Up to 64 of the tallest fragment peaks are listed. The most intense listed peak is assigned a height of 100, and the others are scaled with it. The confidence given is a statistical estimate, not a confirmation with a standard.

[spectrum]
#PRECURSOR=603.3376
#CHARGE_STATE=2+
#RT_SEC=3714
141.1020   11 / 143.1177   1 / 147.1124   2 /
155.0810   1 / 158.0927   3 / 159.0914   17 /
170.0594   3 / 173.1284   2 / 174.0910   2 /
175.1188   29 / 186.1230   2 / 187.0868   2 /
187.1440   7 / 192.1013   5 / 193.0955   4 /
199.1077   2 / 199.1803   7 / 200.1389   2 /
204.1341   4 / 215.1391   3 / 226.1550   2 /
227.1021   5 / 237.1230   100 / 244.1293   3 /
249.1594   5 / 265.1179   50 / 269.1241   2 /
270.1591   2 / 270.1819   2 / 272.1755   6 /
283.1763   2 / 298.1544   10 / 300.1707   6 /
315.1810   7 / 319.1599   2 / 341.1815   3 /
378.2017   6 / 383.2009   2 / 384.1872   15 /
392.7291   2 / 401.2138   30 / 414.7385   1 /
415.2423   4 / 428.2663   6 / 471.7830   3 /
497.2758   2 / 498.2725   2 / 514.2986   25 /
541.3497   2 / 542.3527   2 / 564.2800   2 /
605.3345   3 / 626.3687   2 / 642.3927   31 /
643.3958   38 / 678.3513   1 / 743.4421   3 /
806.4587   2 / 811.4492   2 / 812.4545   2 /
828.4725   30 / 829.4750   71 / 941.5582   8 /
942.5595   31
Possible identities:
1. TYIWKIPER [0.99]
Modifications: none; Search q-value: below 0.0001; Protein match: Ceruloplasmin (CP, F6PQ46); Residues: 854-862; Precursor neutral mass: 1204.661 Da; Stretches of unproven order: T1-Y2, P7-E8
Peak labels: y1-NH3 158.0927, Imm-W 159.0914, y1 175.1188, PE-CO internal 199.1077, PE internal 227.1021, a2 237.1230, b2 265.1179, IW-CO internal 272.1755, IW internal 300.1707, WK internal 315.1810, b3 378.2017, y3-H2O 383.2009, y3-NH3 384.1872, y3 401.2138, y6^2 414.7385, IWK internal 428.2663, y4-NH3 497.2758, y4 514.2986, IWKI internal 541.3497, b4 564.2800, y5 642.3927, y6-NH3 811.4492, y6 828.4725, y7 941.5582

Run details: Species: Equus caballus. The digesting enzyme was trypsin. The method of fragmentation was HCD.